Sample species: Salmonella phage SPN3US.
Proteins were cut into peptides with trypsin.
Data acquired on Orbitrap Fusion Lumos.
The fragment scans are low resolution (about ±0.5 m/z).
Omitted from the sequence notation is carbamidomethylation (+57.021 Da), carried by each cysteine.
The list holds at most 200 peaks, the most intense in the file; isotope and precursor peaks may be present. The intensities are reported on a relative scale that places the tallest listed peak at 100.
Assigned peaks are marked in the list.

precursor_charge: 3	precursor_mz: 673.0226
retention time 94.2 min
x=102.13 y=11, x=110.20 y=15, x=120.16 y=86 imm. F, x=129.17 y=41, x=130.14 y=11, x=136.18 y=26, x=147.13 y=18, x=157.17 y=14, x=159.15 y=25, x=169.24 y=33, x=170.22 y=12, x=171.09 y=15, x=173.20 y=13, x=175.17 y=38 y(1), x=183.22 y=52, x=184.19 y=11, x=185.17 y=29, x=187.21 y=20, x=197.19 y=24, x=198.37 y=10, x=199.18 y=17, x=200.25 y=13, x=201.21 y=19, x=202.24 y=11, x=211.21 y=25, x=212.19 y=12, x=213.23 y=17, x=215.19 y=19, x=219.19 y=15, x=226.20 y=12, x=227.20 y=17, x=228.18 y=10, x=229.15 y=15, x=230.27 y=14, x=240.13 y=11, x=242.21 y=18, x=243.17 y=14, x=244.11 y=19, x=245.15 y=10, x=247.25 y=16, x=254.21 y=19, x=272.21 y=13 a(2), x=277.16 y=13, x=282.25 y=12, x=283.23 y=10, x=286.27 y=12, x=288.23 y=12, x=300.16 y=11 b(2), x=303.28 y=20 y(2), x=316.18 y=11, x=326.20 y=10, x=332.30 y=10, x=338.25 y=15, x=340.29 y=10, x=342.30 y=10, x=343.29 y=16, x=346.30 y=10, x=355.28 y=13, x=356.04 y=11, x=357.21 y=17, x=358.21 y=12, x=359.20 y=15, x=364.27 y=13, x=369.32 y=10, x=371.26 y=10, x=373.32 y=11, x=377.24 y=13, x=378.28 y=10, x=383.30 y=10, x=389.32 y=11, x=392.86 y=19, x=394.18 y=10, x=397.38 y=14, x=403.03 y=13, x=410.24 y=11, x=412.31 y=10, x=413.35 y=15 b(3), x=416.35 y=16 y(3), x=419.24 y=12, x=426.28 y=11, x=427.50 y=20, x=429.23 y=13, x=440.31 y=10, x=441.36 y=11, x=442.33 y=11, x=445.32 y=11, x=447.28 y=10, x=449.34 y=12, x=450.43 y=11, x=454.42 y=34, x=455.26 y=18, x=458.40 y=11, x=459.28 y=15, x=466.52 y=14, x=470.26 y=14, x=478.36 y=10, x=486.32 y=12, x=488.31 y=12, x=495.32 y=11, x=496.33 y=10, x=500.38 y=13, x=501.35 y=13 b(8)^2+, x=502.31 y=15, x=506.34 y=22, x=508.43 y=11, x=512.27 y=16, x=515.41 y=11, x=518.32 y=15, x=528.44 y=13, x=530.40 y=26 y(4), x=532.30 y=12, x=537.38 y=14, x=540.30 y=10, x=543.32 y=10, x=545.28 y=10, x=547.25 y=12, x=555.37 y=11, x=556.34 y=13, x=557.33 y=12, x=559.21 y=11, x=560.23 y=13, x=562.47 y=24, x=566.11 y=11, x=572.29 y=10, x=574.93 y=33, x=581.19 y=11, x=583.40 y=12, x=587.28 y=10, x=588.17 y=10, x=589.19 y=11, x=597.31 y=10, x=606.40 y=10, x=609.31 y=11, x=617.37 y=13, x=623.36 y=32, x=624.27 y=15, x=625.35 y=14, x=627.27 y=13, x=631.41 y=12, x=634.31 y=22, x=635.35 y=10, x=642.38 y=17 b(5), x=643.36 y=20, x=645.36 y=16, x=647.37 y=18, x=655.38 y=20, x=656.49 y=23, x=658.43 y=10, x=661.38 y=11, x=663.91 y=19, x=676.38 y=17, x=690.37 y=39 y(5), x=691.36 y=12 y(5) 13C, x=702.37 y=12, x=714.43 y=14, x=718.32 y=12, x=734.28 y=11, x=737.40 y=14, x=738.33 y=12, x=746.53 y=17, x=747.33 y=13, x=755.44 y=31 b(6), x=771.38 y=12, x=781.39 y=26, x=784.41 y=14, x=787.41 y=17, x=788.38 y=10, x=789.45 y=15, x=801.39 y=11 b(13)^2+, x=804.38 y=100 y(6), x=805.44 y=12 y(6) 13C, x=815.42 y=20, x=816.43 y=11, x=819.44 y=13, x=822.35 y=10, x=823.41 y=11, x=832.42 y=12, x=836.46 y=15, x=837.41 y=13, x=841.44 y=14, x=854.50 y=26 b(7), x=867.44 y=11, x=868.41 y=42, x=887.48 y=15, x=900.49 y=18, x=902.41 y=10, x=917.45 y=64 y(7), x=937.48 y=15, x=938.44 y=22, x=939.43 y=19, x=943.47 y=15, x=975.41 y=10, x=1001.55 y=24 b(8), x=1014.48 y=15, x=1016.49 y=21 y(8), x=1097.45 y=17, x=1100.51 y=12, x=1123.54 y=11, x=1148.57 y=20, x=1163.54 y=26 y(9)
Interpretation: (+42.01)-EKLDNLVFVINCNLQR
Conf.: 0.60
Alternative assignments: anything else (prob. 0.40)
Observed mass: 2016.046 Da